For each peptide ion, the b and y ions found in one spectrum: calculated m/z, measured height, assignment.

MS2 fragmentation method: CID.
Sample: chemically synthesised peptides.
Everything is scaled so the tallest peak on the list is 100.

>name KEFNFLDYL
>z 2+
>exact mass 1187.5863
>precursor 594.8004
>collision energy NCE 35
1060.499 ... 1 (y(8))
1057.499 ... 85 (b(8))
931.456 ... 4 (y(7))
894.436 ... 100 (b(7))
784.388 ... 7 (y(6))
779.409 ... 66 (b(6))
670.345 ... 16 (y(5))
666.325 ... 38 (b(5))
529.253 ... 81 (b(8)++)
523.276 ... 28 (y(4))
519.256 ... 12 (b(4))
447.721 ... 7 (b(7)++)
410.192 ... 21 (y(3))
405.213 ... 12 (b(3))
390.208 ... 2 (b(6)++)
333.666 ... 1 (b(5)++)
295.165 ... 52 (y(2))
260.132 ... 1 (b(4)++)
258.145 ... 2 (b(2))

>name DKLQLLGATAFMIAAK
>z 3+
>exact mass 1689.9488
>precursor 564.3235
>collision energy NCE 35
1289.692 ... 1 (b(12))
1011.583 ... 2 (b(10))
980.523 ... 7 (y(10))
940.546 ... 3 (b(9))
923.502 ... 2 (y(9))
852.465 ... 11 (y(8))
839.499 ... 6 (b(8))
788.468 ... 8 (y(15)++)
772.929 ... 11 (b(15)++)
768.461 ... 9 (b(7))
751.417 ... 17 (y(7))
737.410 ... 29 (b(14)++)
724.421 ... 18 (y(14)++)
711.440 ... 24 (b(6))
701.892 ... 14 (b(13)++)
680.380 ... 50 (y(6))
667.879 ... 8 (y(13)++)
645.350 ... 18 (b(12)++)
603.849 ... 4 (y(12)++)
598.356 ... 19 (b(5))
579.830 ... 4 (b(11)++)
547.307 ... 100 (y(11)++)
533.312 ... 32 (y(5))
506.295 ... 29 (b(10)++)
490.765 ... 17 (y(10)++)
485.272 ... 13 (b(4))
470.777 ... 12 (b(9)++)
462.255 ... 8 (y(9)++)
420.253 ... 10 (b(8)++)
402.271 ... 12 (y(4))
376.212 ... 9 (y(7)++)
357.213 ... 7 (b(3))
356.224 ... 17 (b(6)++)
340.694 ... 6 (y(6)++)
289.187 ... 9 (y(3))
267.159 ... 2 (y(5)++)
244.129 ... 9 (b(2))
243.140 ... 19 (b(4)++)
218.150 ... 4 (y(2))
179.110 ... 1 (b(3)++)

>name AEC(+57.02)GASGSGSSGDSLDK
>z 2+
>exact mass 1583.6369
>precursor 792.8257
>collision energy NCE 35
1438.539 ... 6 (b(16))
1384.564 ... 5 (y(15))
1323.512 ... 6 (b(15))
1224.534 ... 22 (y(14))
1210.428 ... 1 (b(14))
1167.512 ... 11 (y(13))
1123.396 ... 11 (b(13))
1096.475 ... 73 (y(12))
1009.443 ... 57 (y(11))
1008.369 ... 1 (b(12))
952.422 ... 23 (y(10))
951.347 ... 3 (b(11))
865.390 ... 40 (y(9))
864.315 ... 5 (b(10))
808.368 ... 13 (y(8))
777.283 ... 3 (b(9))
757.307 ... 4 (y(16)++)
721.336 ... 21 (y(7))
720.262 ... 12 (b(8))
692.786 ... 100 (y(15)++)
634.304 ... 15 (y(6))
633.230 ... 6 (b(7))
577.283 ... 5 (y(5))
576.208 ... 12 (b(6))
505.225 ... 1 (y(11)++)
489.176 ... 15 (b(5))
462.256 ... 15 (y(4))
433.199 ... 1 (y(9)++)
418.139 ... 3 (b(4))
375.224 ... 3 (y(3))
361.118 ... 8 (b(3))
262.140 ... 5 (y(2))

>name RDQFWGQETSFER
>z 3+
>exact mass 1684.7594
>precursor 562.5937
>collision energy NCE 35
1148.512 ... 1 (b(9))
1139.512 ... 1 (y(9))
1047.464 ... 7 (b(8))
953.432 ... 23 (y(8))
918.422 ... 22 (b(7))
896.411 ... 11 (y(7))
790.363 ... 32 (b(6))
768.352 ... 66 (y(6))
765.336 ... 5 (y(12)++)
756.331 ... 24 (b(12)++)
733.342 ... 88 (b(5))
707.823 ... 4 (y(11)++)
643.794 ... 9 (y(10)++)
639.310 ... 100 (y(5))
618.276 ... 28 (b(10)++)
574.760 ... 41 (b(9)++)
570.259 ... 7 (y(9)++)
547.262 ... 86 (b(4))
538.262 ... 72 (y(4))
524.236 ... 84 (b(8)++)
477.220 ... 44 (y(8)++)
459.714 ... 42 (b(7)++)
451.230 ... 84 (y(3))
448.709 ... 22 (y(7)++)
400.194 ... 16 (b(3))
395.685 ... 23 (b(6)++)
384.680 ... 14 (y(6)++)
367.174 ... 52 (b(5)++)
320.158 ... 10 (y(5)++)
304.162 ... 20 (y(2))
274.135 ... 3 (b(4)++)
272.135 ... 4 (b(2))
269.635 ... 4 (y(4)++)
226.119 ... 4 (y(3)++)
175.119 ... 13 (y(1))

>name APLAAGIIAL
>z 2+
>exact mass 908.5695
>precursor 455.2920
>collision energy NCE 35
838.540 ... 1 (y(9))
778.482 ... 100 (b(9))
707.445 ... 75 (b(8))
628.403 ... 3 (y(7))
594.361 ... 51 (b(7))
557.366 ... 12 (y(6))
486.329 ... 16 (y(5))
481.277 ... 2 (b(6))
429.307 ... 2 (y(4))
424.255 ... 20 (b(5))
353.218 ... 10 (b(4))
316.223 ... 32 (y(3))
282.181 ... 2 (b(3))
203.139 ... 39 (y(2))
169.097 ... 1 (b(2))
132.102 ... 9 (y(1))